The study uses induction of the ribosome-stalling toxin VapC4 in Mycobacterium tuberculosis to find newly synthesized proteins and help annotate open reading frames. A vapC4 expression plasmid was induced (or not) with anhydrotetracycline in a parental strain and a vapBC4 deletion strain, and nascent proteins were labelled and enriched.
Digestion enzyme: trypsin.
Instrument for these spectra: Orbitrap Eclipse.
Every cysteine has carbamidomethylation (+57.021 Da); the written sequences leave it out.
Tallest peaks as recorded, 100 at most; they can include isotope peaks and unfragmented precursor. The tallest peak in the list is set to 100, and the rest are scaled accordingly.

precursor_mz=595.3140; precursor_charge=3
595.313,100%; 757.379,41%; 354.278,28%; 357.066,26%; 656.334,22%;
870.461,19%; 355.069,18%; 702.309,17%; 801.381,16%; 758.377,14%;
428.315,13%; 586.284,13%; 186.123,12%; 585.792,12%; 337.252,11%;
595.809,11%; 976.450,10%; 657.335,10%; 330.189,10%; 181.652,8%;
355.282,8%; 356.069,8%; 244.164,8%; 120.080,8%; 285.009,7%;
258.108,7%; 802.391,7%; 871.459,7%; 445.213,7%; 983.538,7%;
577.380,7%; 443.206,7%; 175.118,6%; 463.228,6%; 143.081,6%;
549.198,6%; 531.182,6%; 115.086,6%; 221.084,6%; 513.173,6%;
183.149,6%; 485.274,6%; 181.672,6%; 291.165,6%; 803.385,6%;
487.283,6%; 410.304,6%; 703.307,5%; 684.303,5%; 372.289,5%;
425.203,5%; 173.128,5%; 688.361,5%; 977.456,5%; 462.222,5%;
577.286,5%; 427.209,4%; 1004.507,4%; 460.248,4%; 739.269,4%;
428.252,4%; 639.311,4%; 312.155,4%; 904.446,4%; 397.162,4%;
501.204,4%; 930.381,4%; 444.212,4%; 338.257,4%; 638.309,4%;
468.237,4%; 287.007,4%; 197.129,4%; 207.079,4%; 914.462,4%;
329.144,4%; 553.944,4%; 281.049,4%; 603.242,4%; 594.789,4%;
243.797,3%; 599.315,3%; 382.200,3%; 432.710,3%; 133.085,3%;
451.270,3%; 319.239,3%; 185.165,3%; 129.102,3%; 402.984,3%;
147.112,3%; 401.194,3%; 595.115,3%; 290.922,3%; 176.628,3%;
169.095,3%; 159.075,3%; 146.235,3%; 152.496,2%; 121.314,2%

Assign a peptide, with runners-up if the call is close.
M[+15.9949]SPDVGVVLLTGNGPSPK - 0.99

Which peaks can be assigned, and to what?
mz,ion
147.112,y1
244.164,y2
428.252,y4
485.274,y5
599.315,y6
656.334,y7
757.379,y8
870.461,y9
983.538,y10
603.242,b6
702.309,b7
801.381,b8
914.462,b9
129.102,y1-H2O
468.237,y5-NH3
639.311,y7-NH3
638.309,b7-CH4SO
684.303,b7-H2O
207.079,a2
595.313,prec+++
312.155,internal PDV
657.335,y7 isotope
703.307,b7 isotope
758.377,y8 isotope
802.391,b8 isotope
871.459,y9 isotope

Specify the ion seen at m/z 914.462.
The identity of the m/z 914.462 peak is b9: the first 9 residues (MSPDVGVVL), charge 1+.

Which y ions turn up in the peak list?
y1, y2, y4, y5, y6, y7, y8, y9 and y10.

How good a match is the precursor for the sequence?
Theoretical m/z = 595.3135, thus error = +0.9 ppm.

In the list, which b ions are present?
b6, b7, b8 and b9.